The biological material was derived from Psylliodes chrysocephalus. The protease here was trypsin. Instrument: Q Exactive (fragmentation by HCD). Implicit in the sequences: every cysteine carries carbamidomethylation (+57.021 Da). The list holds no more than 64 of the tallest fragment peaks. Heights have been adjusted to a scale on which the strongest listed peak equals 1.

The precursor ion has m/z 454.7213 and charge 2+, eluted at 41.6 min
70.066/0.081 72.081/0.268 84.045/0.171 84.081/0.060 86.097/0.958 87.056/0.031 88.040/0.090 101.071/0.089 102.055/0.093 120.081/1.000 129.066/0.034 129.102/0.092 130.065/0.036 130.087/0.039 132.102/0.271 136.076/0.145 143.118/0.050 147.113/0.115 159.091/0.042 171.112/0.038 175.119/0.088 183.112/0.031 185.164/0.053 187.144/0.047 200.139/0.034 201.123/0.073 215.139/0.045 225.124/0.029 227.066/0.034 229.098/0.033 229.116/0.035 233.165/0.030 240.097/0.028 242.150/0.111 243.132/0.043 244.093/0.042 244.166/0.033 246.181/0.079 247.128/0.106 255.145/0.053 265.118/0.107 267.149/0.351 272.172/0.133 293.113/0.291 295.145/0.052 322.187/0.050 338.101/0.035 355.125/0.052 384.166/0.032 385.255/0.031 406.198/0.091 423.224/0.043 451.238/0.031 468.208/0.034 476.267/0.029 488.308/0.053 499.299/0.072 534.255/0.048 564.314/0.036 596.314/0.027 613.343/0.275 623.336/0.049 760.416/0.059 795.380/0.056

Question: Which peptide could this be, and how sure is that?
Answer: YELQQDL - 90%

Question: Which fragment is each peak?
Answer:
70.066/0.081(unknown) 72.081/0.268(unknown) 84.045/0.171(imm. E-H2O) 84.081/0.060(unknown) 86.097/0.958(imm. L/I) 87.056/0.031(unknown) 88.040/0.090(imm. D) 101.071/0.089(imm. Q) 102.055/0.093(imm. E) 120.081/1.000(unknown) 129.066/0.034(unknown) 129.102/0.092(unknown) 130.065/0.036(unknown) 130.087/0.039(unknown) 132.102/0.271(y1) 136.076/0.145(imm. Y) 143.118/0.050(unknown) 147.113/0.115(unknown) 159.091/0.042(unknown) 171.112/0.038(unknown) 175.119/0.088(unknown) 183.112/0.031(unknown) 185.164/0.053(unknown) 187.144/0.047(unknown) 200.139/0.034(unknown) 201.123/0.073(unknown) 215.139/0.045(unknown) 225.124/0.029(unknown) 227.066/0.034(unknown) 229.098/0.033(unknown) 229.116/0.035(y2-H2O) 233.165/0.030(unknown) 240.097/0.028(unknown) 242.150/0.111(unknown) 243.132/0.043(unknown) 244.093/0.042(unknown) 244.166/0.033(unknown) 246.181/0.079(unknown) 247.128/0.106(y2) 255.145/0.053(unknown) 265.118/0.107(a2) 267.149/0.351(unknown) 272.172/0.133(unknown) 293.113/0.291(b2) 295.145/0.052(unknown) 322.187/0.050(unknown) 338.101/0.035(unknown) 355.125/0.052(unknown) 384.166/0.032(unknown) 385.255/0.031(unknown) 406.198/0.091(b3) 423.224/0.043(unknown) 451.238/0.031(unknown) 468.208/0.034(unknown) 476.267/0.029(unknown) 488.308/0.053(unknown) 499.299/0.072(unknown) 534.255/0.048(b4) 564.314/0.036(unknown) 596.314/0.027(unknown) 613.343/0.275(unknown) 623.336/0.049(unknown) 760.416/0.059(unknown) 795.380/0.056(unknown)